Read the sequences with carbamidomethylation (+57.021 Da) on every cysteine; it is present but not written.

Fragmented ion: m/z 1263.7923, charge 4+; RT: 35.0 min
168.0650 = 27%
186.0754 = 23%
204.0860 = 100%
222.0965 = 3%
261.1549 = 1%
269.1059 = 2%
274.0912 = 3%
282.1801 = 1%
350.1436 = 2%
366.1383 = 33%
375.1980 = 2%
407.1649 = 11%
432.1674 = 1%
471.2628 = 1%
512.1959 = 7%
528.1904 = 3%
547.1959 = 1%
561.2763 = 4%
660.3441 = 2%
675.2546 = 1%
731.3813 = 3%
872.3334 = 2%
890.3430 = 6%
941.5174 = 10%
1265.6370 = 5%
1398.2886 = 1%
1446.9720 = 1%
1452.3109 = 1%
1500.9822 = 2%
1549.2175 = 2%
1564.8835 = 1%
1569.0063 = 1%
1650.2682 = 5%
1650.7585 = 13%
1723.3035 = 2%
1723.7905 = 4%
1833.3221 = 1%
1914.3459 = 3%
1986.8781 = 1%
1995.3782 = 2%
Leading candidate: unknown
Neutral mass: 5051.140 Da

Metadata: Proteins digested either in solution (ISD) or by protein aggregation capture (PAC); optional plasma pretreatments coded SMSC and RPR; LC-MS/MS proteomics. Cleavage enzyme: trypsin. Ions fragmented via HCD.